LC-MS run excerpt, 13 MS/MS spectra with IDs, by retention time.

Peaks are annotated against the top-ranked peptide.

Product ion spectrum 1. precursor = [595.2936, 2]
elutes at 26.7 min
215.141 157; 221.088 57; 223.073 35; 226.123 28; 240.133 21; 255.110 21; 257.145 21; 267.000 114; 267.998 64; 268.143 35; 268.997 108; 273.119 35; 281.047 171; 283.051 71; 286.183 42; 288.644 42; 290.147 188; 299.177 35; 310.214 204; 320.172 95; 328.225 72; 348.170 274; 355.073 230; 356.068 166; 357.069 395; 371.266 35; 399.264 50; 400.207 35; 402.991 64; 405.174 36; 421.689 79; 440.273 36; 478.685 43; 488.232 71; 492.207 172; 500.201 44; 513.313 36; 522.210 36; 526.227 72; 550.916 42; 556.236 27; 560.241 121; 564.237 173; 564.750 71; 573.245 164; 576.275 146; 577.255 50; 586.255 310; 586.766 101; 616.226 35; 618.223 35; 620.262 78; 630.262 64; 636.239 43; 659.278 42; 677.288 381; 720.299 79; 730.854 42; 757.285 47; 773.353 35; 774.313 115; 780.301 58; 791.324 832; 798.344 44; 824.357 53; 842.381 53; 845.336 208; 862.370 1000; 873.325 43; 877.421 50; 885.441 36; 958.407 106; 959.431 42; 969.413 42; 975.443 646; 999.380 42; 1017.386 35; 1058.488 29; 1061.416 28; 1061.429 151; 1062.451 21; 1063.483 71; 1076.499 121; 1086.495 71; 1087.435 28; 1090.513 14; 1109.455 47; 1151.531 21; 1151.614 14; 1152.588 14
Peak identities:
215.141 → b2
273.119 → y2-17
290.147 → y2
310.214 → b3-18
328.225 → b3
371.266 → a4
399.264 → b4
405.174 → y3
488.232 → y9^2
492.207 → y4
513.313 → b5
620.262 → y5
659.278 → y6-18
677.288 → y6
774.313 → y7-17
791.324 → y7
845.336 → y8-17
862.370 → y8
975.443 → y9
1058.488 → y10-18
1076.499 → y10
Top hit: LTLANGQSDDR
ID confidence: 0.99
Other possibilities: none
Mods: none; Error: -0.7 ppm; Neutral mass: 1188.573 Da; Stretches of unproven order: D10-R11

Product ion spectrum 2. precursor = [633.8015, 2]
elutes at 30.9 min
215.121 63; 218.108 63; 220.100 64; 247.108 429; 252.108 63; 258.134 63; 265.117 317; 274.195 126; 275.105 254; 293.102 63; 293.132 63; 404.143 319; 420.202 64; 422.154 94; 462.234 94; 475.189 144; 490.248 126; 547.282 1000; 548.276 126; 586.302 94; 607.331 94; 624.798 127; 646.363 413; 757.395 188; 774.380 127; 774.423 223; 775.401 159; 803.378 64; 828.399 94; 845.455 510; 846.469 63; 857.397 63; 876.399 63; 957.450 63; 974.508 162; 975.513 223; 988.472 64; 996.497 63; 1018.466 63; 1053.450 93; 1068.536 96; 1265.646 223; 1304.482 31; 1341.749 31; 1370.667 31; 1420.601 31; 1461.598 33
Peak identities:
265.117 → a2
274.195 → y2
275.105 → b2-18
404.143 → b3-18
422.154 → b3
475.189 → b4-18
547.282 → y5
624.798 → prec-18^2
646.363 → y6
757.395 → y7-17
774.423 → y7
845.455 → y8
957.450 → y9-17
974.508 → y9
Top hit: EYEAQVGSEVR
ID confidence: 0.99
Other possibilities: none
Mods: none; Error: -0.3 ppm; Neutral mass: 1265.588 Da; Stretches of unproven order: E1-Y2, G7-E9, V10-R11

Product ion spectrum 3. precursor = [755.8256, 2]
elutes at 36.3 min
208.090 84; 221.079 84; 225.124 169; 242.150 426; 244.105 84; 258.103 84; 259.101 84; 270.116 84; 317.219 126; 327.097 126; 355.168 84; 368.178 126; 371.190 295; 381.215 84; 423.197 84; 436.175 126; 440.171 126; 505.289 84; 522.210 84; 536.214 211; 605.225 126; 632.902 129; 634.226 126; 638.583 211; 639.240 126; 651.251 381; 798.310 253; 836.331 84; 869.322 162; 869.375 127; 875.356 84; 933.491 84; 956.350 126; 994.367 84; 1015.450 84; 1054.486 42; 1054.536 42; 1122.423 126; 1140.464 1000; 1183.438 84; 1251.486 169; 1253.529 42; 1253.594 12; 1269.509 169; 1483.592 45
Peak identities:
225.124 → b2-17
242.150 → b2
371.190 → b3
522.210 → y9^2
536.214 → y4
798.310 → y6
1140.464 → y10
1251.486 → y11-18
1269.509 → y11
Top hit: LQEPSSAFDNC(+57.02)DK
ID confidence: 0.99
Other possibilities: none
Mods: carbamidomethylation on C11; Error: -2.6 ppm; Neutral mass: 1509.637 Da; Stretches of unproven order: L1-Q2, S5-A7, F8-D9, N10-K13

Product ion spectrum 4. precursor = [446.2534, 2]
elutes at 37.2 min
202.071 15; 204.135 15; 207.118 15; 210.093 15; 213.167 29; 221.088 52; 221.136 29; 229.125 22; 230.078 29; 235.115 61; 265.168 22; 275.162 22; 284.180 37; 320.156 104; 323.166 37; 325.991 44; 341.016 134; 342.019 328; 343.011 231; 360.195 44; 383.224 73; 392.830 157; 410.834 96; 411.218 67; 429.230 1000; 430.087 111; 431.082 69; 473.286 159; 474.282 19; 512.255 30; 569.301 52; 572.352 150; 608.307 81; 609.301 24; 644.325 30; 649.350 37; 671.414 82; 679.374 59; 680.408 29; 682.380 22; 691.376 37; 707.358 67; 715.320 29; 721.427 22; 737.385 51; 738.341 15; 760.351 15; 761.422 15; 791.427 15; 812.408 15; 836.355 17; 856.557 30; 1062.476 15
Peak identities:
221.088 → b2
320.156 → b3
360.195 → y3
473.286 → y4
572.352 → y5
671.414 → y6
Top hit: GYVVLQGR
ID confidence: 0.90
Other possibilities: none
Mods: none; Error: -5.8 ppm; Neutral mass: 890.492 Da; Stretches of unproven order: G1-Y2, Q6-R8

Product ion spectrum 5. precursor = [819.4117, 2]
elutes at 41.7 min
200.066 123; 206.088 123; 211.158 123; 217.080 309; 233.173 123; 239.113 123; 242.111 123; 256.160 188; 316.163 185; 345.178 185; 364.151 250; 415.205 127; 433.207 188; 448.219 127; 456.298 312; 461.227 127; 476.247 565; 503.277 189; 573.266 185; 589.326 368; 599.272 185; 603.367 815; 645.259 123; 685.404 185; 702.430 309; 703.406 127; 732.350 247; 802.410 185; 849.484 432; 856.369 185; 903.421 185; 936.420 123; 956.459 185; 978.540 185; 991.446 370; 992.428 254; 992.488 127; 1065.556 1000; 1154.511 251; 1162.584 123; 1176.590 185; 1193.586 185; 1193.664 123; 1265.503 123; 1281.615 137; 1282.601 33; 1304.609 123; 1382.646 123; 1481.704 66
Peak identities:
242.111 → b3-18
345.178 → y3-17
364.151 → internal SEF
476.247 → y4
573.266 → b6
589.326 → y5
849.484 → y7
936.420 → b9
978.540 → y8
1065.556 → y9
1162.584 → b11
1176.590 → y10-17
Top hit: GTTGQQSEFIINNTK
ID confidence: 0.90
Other possibilities: none
Mods: none; Error: +1.9 ppm; Neutral mass: 1636.809 Da; Stretches of unproven order: G1-Q6, N12-K15

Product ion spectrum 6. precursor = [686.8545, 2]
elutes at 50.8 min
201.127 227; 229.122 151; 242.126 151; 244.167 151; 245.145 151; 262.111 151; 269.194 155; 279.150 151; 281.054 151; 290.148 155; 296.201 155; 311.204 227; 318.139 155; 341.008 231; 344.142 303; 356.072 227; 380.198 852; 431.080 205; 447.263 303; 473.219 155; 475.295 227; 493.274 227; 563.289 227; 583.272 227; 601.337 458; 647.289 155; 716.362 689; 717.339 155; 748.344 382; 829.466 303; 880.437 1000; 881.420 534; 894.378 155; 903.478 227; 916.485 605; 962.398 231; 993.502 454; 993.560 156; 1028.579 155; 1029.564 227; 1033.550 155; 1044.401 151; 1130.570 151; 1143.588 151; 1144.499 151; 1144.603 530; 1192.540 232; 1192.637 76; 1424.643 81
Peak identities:
201.127 → a2
229.122 → b2
344.142 → b3
601.337 → y5
716.362 → y6
829.466 → y7
916.485 → y8
1029.564 → y9
1144.603 → y10
Top hit: VEDLSLDGLQQR
ID confidence: 0.99
Other possibilities: none
Mods: none; Error: -3.6 ppm; Neutral mass: 1371.694 Da; Stretches of unproven order: V1-E2, G8-R12

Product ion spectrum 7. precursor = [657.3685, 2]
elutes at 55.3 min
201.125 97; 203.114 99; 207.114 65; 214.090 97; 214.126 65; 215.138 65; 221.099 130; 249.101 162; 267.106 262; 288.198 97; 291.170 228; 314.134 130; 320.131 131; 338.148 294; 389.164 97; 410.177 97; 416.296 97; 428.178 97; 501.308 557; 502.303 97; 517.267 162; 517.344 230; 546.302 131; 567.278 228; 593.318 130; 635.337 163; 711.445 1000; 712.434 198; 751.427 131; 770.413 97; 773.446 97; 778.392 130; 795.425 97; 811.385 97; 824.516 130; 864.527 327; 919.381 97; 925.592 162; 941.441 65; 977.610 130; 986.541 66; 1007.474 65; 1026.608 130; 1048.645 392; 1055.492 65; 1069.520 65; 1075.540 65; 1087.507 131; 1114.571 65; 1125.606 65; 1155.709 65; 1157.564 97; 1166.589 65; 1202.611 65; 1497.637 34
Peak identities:
291.170 → y3
389.164 → b4
501.308 → y5
711.445 → y7
795.425 → b8-18
824.516 → y8
1026.608 → y10
Top hit: GTETTLPLPLSGK
ID confidence: 0.99
Other possibilities: none
Mods: none; Error: -1.1 ppm; Neutral mass: 1312.722 Da; Stretches of unproven order: G1-E3, P7-L8, P9-L10, S11-K13

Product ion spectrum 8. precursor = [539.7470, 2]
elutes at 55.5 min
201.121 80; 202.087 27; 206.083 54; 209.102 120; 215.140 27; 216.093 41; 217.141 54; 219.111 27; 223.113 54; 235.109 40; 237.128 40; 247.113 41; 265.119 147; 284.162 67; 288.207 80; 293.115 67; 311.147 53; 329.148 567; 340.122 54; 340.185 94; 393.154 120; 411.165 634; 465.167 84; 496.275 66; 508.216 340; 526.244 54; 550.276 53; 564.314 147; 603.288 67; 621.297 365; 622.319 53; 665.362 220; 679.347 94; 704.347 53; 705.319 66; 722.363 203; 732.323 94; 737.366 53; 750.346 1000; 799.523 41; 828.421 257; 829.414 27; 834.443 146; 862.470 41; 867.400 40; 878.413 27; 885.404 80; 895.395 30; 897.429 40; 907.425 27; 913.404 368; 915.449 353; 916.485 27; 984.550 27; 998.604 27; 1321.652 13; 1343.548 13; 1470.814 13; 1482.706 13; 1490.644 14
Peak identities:
206.083 → b4^2
209.102 → b2
265.119 → internal EY-28
293.115 → internal EY
311.147 → b6^2
329.148 → y2
340.122 → internal HSD
340.185 → internal PIE
393.154 → b4-18
411.165 → b4
508.216 → b5
603.288 → b6-18
621.297 → b6
732.323 → b7-18
750.346 → b7
885.404 → a8
895.395 → b8-18
913.404 → b8
Top hit: AHSDPIEYF
ID confidence: 0.99
Other possibilities: none
Mods: none; Error: +2.5 ppm; Neutral mass: 1077.479 Da; Stretches of unproven order: A1-H2, S3-D4

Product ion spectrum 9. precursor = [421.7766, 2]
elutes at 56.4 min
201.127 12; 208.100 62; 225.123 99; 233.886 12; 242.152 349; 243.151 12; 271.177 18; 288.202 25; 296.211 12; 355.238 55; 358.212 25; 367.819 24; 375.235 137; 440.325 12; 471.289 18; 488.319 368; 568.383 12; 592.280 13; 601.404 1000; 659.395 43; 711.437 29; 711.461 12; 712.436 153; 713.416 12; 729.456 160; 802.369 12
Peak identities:
225.123 → b2-17
242.152 → b2
271.177 → y2-17
288.202 → y2
355.238 → b3
358.212 → y3-17
375.235 → y3
471.289 → y4-17
488.319 → y4
601.404 → y5
711.461 → y6-18
712.436 → y6-17
729.456 → y6
Top hit: LQILSLR
ID confidence: 0.98
Other possibilities: none
Mods: none; Error: +0.1 ppm; Neutral mass: 841.539 Da; Stretches of unproven order: L6-R7

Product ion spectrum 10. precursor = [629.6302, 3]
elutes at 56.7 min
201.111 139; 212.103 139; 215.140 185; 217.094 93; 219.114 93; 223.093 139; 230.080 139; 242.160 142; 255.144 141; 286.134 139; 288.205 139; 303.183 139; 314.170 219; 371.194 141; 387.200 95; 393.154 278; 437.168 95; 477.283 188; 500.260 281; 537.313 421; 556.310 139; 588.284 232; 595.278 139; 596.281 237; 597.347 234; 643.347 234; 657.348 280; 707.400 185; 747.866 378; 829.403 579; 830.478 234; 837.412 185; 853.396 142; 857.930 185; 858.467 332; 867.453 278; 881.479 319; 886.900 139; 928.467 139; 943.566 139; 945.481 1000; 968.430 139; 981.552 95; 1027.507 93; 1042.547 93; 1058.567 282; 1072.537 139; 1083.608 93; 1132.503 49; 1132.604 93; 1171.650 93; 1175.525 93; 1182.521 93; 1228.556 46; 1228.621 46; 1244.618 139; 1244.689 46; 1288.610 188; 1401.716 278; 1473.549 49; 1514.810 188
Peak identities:
230.080 → b2
255.144 → y2-17
387.200 → internal WLS
500.260 → y4
747.866 → y12^2
829.403 → y13^2
858.467 → y7
928.467 → y8-17
945.481 → y8
1058.567 → y9
Top hit: NDYSYWLSTEKPMPR
ID confidence: 0.90
Other possibilities: none
Mods: none; Error: +1.0 ppm; Neutral mass: 1885.869 Da; Stretches of unproven order: N1-D2, S4-W6, T9-K11, P12-R15

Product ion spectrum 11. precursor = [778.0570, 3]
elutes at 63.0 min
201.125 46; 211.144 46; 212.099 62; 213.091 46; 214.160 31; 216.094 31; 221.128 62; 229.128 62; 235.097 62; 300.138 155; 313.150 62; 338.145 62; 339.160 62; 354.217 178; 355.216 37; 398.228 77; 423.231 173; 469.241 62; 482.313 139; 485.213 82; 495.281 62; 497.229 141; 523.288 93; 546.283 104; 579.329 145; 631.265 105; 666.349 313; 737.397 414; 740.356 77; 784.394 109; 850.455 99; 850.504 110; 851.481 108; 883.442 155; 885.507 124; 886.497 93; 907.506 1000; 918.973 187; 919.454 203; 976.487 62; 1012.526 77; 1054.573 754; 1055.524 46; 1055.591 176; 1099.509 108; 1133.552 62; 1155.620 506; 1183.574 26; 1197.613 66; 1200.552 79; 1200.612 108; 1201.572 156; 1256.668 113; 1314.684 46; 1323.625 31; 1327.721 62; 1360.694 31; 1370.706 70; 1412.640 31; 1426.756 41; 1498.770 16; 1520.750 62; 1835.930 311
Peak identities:
212.099 → b3
497.229 → b6
546.283 → y4
784.394 → y6
883.442 → y7
1099.509 → y9
1200.552 → y10
1426.756 → y12
1835.930 → y16
Top hit: GPGGLDPPTNLITSEVTHHSFR
ID confidence: 0.90
Other possibilities: none
Mods: none; Error: -5.0 ppm; Neutral mass: 2331.149 Da; Stretches of unproven order: G1-G3, G4-D6, P7-N10, S14-E15, T17-H18, H19-R22

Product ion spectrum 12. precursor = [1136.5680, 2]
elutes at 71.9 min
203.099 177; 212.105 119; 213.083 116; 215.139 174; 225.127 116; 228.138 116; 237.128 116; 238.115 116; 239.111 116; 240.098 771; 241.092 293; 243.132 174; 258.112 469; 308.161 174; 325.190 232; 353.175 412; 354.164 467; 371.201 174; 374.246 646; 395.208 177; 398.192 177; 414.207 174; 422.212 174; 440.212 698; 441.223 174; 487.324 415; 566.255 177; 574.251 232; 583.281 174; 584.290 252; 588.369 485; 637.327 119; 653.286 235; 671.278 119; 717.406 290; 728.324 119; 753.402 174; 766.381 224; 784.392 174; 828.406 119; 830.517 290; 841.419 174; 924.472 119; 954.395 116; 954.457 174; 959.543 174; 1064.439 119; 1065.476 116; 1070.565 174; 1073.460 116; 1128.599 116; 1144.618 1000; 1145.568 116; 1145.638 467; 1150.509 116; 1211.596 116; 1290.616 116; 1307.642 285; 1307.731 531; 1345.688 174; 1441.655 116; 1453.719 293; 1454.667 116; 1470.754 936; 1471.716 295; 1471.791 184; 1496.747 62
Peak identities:
215.139 → internal TL
240.098 → b2-18
243.132 → internal EL
258.112 → b2
354.164 → b3-17
374.246 → y4
440.212 → b4-18
487.324 → y5
588.369 → y6
717.406 → y7
784.392 → b8-18
959.543 → y9
1070.565 → y10-17
1144.618 → y11
1453.719 → y13-17
1470.754 → y13
Top hit: EQLSSGSLYYGQELETLGGIK
ID confidence: 0.90
Other possibilities: none
Mods: none; Error: -2.5 ppm; Neutral mass: 2271.121 Da; Stretches of unproven order: E1-Q2, L3-L8, G11-Q12, E13-L14, G18-K21

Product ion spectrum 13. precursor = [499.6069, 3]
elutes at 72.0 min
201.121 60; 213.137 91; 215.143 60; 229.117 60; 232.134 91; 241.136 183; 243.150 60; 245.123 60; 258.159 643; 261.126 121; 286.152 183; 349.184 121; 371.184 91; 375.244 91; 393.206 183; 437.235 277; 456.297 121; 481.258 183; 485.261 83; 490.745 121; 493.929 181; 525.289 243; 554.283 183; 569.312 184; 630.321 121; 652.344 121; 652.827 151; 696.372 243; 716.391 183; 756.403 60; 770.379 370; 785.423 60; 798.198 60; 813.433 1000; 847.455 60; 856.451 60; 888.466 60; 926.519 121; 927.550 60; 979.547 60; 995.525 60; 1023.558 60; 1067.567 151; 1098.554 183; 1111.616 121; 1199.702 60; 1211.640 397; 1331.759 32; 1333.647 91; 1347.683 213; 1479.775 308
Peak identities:
258.159 → a2
286.152 → b2
493.929 → prec-17^3
569.312 → y5
652.827 → b12-18^2
716.391 → y6
813.433 → y7
926.519 → y8
1098.554 → y10
1211.640 → y11
Top hit: WVLGDLPFSHVAR
ID confidence: 0.99
Other possibilities: none
Mods: none; Error: +3.5 ppm; Neutral mass: 1495.799 Da; Stretches of unproven order: W1-V2, G4-D5, S9-R13

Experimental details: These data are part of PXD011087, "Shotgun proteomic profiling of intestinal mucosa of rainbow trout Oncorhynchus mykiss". Sample from Oncorhynchus mykiss. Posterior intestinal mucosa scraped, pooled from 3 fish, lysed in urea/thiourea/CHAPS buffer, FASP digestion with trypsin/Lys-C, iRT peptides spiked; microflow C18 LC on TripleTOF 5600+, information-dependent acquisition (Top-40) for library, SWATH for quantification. Digestion enzyme: trypsin. Note that the instrument was TripleTOF 5600.